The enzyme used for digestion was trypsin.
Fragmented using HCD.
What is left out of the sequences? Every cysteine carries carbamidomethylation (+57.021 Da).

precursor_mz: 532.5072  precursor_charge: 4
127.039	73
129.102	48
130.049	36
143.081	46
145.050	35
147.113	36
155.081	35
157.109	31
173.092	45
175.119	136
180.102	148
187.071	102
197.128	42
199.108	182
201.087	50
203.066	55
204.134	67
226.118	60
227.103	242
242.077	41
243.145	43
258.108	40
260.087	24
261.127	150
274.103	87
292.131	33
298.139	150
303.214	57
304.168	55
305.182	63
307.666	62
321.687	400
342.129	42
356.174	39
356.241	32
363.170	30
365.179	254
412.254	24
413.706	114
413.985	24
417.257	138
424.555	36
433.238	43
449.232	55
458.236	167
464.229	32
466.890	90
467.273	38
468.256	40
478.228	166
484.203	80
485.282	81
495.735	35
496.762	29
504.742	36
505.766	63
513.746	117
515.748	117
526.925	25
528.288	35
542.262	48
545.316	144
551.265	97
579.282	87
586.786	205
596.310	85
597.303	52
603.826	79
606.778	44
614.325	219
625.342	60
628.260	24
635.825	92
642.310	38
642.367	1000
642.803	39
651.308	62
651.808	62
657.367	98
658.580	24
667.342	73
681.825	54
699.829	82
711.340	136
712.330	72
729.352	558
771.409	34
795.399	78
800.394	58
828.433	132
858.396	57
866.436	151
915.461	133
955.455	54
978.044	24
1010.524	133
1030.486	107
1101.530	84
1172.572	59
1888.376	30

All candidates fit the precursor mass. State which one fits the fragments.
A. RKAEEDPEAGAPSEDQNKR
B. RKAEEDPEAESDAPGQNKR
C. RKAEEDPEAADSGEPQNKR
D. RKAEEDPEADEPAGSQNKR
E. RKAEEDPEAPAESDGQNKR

Answer: C

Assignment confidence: almost certain
Peak annotations: 175.119 -> y1 | 303.214 -> y2 | 417.257 -> y3 | 545.316 -> y4 | 642.367 -> y5 | 321.687 -> y5++ | 771.409 -> y6 | 828.433 -> y7 | 915.461 -> y8 | 458.236 -> y8++ | 1030.486 -> y9 | 515.748 -> y9++ | 1101.530 -> y10 | 551.265 -> y10++ | 1172.572 -> y11 | 586.786 -> y11++ | 651.308 -> y12++ | 699.829 -> y13++ | 466.890 -> y13+++ | 356.241 -> b3 | 485.282 -> b4 | 243.145 -> b4++ | 614.325 -> b5 | 307.666 -> b5++ | 729.352 -> b6 | 365.179 -> b6++ | 413.706 -> b7++ | 955.455 -> b8 | 478.228 -> b8++ | 513.746 -> b9++ | 606.778 -> b11++ | 157.109 -> y1-H2O | 528.288 -> y4-NH3 | 625.342 -> y5-NH3 | 449.232 -> y8-H2O++ | 542.262 -> y10-H2O++ | 467.273 -> b4-H2O | 468.256 -> b4-NH3 | 596.310 -> b5-H2O | 597.303 -> b5-NH3 | 711.340 -> b6-H2O | 712.330 -> b6-NH3 | 356.174 -> b6-H2O++ | 504.742 -> b9-H2O++ | 143.081 -> internal AA | 173.092 -> internal AE-CO | 187.071 -> internal AD | 199.108 -> internal PE-CO | 201.087 -> internal AE | 203.066 -> internal DS | 226.118 -> internal PQ | 227.103 -> internal PE | 242.077 -> internal DSG-H2O | 258.108 -> internal AAD | 260.087 -> internal DSG | 274.103 -> internal ADS | 298.139 -> internal PEA | 342.129 -> internal EDP | 484.203 -> internal PEAAD | 651.808 -> y12++ iso1